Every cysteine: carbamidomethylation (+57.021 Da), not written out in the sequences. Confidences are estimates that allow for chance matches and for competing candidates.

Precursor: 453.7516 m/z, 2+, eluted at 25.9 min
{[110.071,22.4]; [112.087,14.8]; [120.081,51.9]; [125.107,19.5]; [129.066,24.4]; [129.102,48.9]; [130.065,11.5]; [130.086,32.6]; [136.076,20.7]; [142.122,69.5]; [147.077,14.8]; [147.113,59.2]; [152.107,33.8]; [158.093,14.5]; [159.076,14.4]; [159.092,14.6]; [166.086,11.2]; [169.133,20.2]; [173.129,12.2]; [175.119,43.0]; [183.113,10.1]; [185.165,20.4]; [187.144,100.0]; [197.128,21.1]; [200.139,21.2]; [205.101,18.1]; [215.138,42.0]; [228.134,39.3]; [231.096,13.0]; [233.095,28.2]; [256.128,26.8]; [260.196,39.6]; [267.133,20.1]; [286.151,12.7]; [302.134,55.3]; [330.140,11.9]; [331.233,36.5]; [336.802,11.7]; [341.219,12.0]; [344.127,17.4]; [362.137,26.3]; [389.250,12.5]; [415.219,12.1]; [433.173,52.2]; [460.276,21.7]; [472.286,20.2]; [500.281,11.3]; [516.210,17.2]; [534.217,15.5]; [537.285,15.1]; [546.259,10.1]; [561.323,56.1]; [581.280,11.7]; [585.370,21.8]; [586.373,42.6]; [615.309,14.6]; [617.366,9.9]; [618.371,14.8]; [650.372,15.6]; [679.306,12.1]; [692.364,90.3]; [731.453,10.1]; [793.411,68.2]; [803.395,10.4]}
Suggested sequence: LTMTEAIK
Chance of being right: 99%
Modifications: none
Molecular formula: C39H71N9O13S
Monoisotopic mass: 905.4892 Da
Bonds covered: 7 of 7
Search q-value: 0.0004
Precursor neutral mass: 905.489 Da
Residues the ladder does not order: none
Assigned peaks:
{[110.071,22.4] <none>; [112.087,14.8] <none>; [120.081,51.9] <none>; [125.107,19.5] <none>; [129.066,24.4] <none>; [129.102,48.9] <y1-18>; [130.065,11.5] <none>; [130.086,32.6] <y1-17>; [136.076,20.7] <none>; [142.122,69.5] <none>; [147.077,14.8] <none>; [147.113,59.2] <y1>; [152.107,33.8] <none>; [158.093,14.5] <none>; [159.076,14.4] <none>; [159.092,14.6] <none>; [166.086,11.2] <none>; [169.133,20.2] <none>; [173.129,12.2] <none>; [175.119,43.0] <none>; [183.113,10.1] <none>; [185.165,20.4] <none>; [187.144,100.0] <a2>; [197.128,21.1] <b2-18>; [200.139,21.2] <none>; [205.101,18.1] <none>; [215.138,42.0] <b2>; [228.134,39.3] <none>; [231.096,13.0] <none>; [233.095,28.2] <none>; [256.128,26.8] <none>; [260.196,39.6] <y2>; [267.133,20.1] <none>; [286.151,12.7] <none>; [302.134,55.3] <internal TEA>; [330.140,11.9] <none>; [331.233,36.5] <y3>; [336.802,11.7] <none>; [341.219,12.0] <none>; [344.127,17.4] <internal MTE-18>; [362.137,26.3] <internal MTE>; [389.250,12.5] <none>; [415.219,12.1] <internal TEAI>; [433.173,52.2] <internal MTEA>; [460.276,21.7] <y4>; [472.286,20.2] <none>; [500.281,11.3] <none>; [516.210,17.2] <none>; [534.217,15.5] <none>; [537.285,15.1] <none>; [546.259,10.1] <none>; [561.323,56.1] <y5>; [581.280,11.7] <none>; [585.370,21.8] <none>; [586.373,42.6] <none>; [615.309,14.6] <none>; [617.366,9.9] <none>; [618.371,14.8] <none>; [650.372,15.6] <none>; [679.306,12.1] <none>; [692.364,90.3] <y6>; [731.453,10.1] <none>; [793.411,68.2] <y7>; [803.395,10.4] <none>}

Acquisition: Enzyme: trypsin. The instrument was Q Exactive, and the fragmentation method was HCD.